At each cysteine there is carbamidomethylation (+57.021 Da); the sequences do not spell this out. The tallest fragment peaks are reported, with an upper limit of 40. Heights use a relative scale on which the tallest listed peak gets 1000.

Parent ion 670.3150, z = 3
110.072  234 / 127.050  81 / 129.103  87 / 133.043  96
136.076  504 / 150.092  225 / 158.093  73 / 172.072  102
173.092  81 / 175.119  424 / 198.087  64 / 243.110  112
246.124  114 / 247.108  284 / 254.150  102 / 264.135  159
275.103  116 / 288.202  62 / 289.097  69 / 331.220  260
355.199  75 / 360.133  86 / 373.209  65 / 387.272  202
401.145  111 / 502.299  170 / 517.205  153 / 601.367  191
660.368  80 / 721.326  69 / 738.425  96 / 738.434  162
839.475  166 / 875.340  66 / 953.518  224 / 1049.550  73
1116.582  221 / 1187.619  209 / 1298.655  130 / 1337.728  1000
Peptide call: QYGNACQAYNTHVDVLR
ID confidence: secure, 99%
Alternatives: n/a
Chemical formula: C85H129N27O28S | Calculated mass: 2007.9221 Da | Precursor error: +0.5 ppm | Explained intensity: 57% | Backbone bonds with an ion: 10 of 16 | Residues the ladder does not order: Q1-Q7
Ions assigned: 175.12 -> y1; 288.20 -> y2; 387.27 -> y3; 502.30 -> y4; 601.37 -> y5; 738.43 -> y6; 839.48 -> y7; 953.52 -> y8; 1116.58 -> y9; 1187.62 -> y10; 158.09 -> y1-NH3; 1298.66 -> y11-NH3; 275.10 -> b2-NH3; 517.21 -> b5-NH3; 875.34 -> b8-H2O; 264.14 -> a2; 172.07 -> internal GN; 243.11 -> internal GNA; 289.10 -> internal CQ; 360.13 -> internal ACQ; 110.07 -> imm. H; 133.04 -> imm. C(cam); 136.08 -> imm. Y

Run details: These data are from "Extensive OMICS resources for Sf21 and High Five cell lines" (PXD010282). Organisms in this study: Spodoptera frugiperda and Trichoplusia ni. Sample details: strain: Sf21; material: cells; extract: tryptic peptides, high pH reversed-phase prefractionated; method: MaxQuant Andromeda peak list, HCD FTMS. For digestion, trypsin was used. Processing: isotope clusters collapsed and converted to charge 1; other peaks left as measured.